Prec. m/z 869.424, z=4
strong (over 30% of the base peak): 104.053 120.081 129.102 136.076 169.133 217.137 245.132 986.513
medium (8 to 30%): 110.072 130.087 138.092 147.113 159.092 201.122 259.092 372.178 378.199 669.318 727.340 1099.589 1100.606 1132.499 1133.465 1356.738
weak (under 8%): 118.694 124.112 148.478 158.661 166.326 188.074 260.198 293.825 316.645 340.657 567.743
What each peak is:
mz,ion
147.113,y1
378.199,y4
669.318,y7
245.132,b2
727.340,b18^3+
129.102,y1-18
130.087,y1-17
217.137,a2
259.092,EE internal
372.178,EEL internal
104.053,M immonium
110.072,H immonium
136.076,Y immonium
159.092,W immonium
Call: IMEELINYHSVDIQWGNHDVLWIGAYSGSK (confidence 0.60)
Neutral mass: 3473.667 Da

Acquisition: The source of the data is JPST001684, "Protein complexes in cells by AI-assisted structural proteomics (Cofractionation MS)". The analysed material came from Bacillus subtilis subsp. subtilis str. 168. Sample conditions: strain: 168. Digest: trypsin. Instrument = Q Exactive.